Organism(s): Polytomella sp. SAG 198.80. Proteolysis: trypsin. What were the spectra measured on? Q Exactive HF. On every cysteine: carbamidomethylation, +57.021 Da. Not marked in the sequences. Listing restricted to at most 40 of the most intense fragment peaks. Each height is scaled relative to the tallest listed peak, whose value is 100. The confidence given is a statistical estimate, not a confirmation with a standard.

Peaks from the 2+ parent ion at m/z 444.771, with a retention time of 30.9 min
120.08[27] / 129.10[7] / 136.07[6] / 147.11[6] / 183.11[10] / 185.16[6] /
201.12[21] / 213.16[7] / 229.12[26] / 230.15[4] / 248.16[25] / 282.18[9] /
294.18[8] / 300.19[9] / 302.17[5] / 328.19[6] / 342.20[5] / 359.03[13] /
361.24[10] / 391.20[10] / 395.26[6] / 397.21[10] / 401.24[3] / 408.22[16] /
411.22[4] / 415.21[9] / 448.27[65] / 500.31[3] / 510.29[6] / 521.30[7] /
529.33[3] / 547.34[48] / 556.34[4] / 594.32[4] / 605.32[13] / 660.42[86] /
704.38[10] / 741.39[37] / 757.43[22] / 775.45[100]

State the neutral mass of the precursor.
The calculation (m/z − 1.00728) × 2 returns 887.527 Da.

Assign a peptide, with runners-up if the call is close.
- LDLVSLTK 99%

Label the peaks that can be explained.
y1+ +K 147.11; y2+ +T 248.16; y3+ +L 361.24; y4+ +S 448.27; y5+ +V 547.34; y6+ +L 660.42; y7+ +D 775.45; b2+ +LD 229.12; b3+ +L 342.20; y1-H2O+ 129.10; y2-H2O+ 230.15; y5-H2O+ 529.33; y7-H2O+ 757.43; b5-H2O+ 510.29; a2+ 201.12; int. LV-CO 185.16; int. LV 213.16; int. LVS-H2O 282.18; int. LVS 300.19; int. SLT 302.17; int. DLV 328.19; int. VSLT 401.24; int. DLVS 415.21